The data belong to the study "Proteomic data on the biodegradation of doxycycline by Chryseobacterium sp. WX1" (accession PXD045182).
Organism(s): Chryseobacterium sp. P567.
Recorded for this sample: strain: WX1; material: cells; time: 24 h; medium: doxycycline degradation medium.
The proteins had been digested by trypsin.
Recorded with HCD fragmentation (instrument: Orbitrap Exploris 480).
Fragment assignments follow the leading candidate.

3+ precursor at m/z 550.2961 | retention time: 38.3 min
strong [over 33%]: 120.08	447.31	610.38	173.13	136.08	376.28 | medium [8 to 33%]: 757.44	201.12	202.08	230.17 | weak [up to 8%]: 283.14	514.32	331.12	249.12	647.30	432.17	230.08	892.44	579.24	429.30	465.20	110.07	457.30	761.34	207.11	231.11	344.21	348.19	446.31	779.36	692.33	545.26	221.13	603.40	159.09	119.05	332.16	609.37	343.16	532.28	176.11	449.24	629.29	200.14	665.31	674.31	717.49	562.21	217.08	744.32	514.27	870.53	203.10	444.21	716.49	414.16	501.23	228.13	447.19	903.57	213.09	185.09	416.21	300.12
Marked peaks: 120.08 = imm(F) | 447.31 = y2 | 610.38 = y3 | 173.13 = a2 | 136.08 = imm(Y) | 376.28 = y1 | 757.44 = y4 | 201.12 = b2 | 230.17 = whole tag | 331.12 = internal TDN | 249.12 = internal FT | 647.30 = b6-H2O | 432.17 = internal TTDN | 230.08 = internal DN | 892.44 = b8 | 429.30 = y2-H2O | 465.20 = internal FTTD | 761.34 = b7-H2O | 231.11 = internal FT-H2O | 348.19 = b3 | 779.36 = b7 | 221.13 = internal FT-CO | 343.16 = internal DNI | 532.28 = b5-H2O | 449.24 = b4 | 200.14 = internal NI-CO | 665.31 = b6 | 217.08 = internal TD | 870.53 = y5 | 203.10 = internal TT | 444.21 = internal TDNI | 228.13 = internal NI | 185.09 = internal TT-H2O
Ranking:
  SLFTTDNIFYAK(+229.16) [99%]
Chemical formula: C75[13C]4H118N15[15N]O22; Intensity explained: 85%; Bonds covered: 9 of 11